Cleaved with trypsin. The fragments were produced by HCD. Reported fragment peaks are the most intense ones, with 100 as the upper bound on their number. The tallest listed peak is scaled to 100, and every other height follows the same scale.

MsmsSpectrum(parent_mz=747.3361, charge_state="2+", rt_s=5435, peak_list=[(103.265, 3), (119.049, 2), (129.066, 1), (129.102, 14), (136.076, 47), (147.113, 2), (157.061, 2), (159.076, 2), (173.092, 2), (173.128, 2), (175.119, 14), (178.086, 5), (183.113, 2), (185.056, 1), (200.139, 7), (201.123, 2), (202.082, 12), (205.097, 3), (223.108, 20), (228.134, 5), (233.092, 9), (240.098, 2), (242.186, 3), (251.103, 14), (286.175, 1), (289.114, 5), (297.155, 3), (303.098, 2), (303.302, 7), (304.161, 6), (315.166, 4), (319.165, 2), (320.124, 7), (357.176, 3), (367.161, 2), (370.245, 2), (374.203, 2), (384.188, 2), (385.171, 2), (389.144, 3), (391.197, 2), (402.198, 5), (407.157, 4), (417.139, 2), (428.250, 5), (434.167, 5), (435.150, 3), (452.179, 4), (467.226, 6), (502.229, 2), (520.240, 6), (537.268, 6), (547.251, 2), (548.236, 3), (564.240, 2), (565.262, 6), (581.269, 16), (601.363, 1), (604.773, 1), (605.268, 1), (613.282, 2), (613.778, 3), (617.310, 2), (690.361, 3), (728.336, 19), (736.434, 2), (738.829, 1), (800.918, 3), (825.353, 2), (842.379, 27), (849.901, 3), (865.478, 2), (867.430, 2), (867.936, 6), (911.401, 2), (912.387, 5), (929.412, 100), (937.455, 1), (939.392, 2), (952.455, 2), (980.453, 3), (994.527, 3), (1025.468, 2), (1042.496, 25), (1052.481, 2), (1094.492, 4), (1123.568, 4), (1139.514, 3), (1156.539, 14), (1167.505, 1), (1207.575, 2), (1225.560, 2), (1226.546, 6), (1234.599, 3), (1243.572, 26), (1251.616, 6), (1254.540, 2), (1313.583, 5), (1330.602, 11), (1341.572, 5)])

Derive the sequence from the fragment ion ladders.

The precursor, m/z 747.3361 with charge state 2+, has neutral mass 1492.658 Da.

y series | from C-terminus | start H2O + H+ (19.018):
y1 175.119: +156.101 = R
y2 304.161: +129.042 = E
y3 467.226: +163.065 = Y
y4 581.269: +114.043 = N
y5 728.336: +147.067 = F
y6 842.379: +114.043 = N
y7 929.412: +87.033 = S
y8 1042.496: +113.084 = L/I
y9 1156.539: +114.043 = N
y10 1243.572: +87.033 = S
y11 1330.602: +87.030 = S
Taking the last y ion from MH+ leaves 163.06 = Y

The b ladder begins at 1.007 (a proton) and is read from the N-terminus:
b2 251.103: +250.096 = a gap that may be S + Y (this step gives no order)
b4 452.179: +201.076 = a gap that may be N + S (this step gives no order)
b5 565.262: +113.083 = L/I

Peptide: YSSNLSNFNYER | calculated mass: 1492.658 Da. Note that the steps do not separate L from I.

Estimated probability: 0.99
Annotated peaks:
136.076	Y immonium
173.128	int(LS-CO)
175.119	y1
183.113	int(LS-H2O)
200.139	int(NL-CO)
201.123	int(LS)
202.082	int(SN)
223.108	a2
228.134	int(NL)
233.092	b2-H2O
251.103	b2
289.114	int(SSN)
297.155	int(SNL-H2O)
304.161	y2
315.166	int(SNL)
320.124	b3-H2O
389.144	int(NYE-H2O)
402.198	int(SSNL)
407.157	int(NYE)
434.167	b4-H2O
435.150	b4-NH3
452.179	b4
467.226	y3
537.268	a5
547.251	b5-H2O
548.236	b5-NH3
564.240	y4-NH3
565.262	b5
581.269	y4
613.282	y10-H2O 2+
613.778	y10-NH3 2+
728.336	y5
738.829	parent-NH3 2+
825.353	y6-NH3
842.379	y6
911.401	y7-H2O
912.387	y7-NH3
929.412	y7
1025.468	y8-NH3
1042.496	y8
1139.514	y9-NH3
1156.539	y9
1225.560	y10-H2O
1226.546	y10-NH3
1243.572	y10
1313.583	y11-NH3
1330.602	y11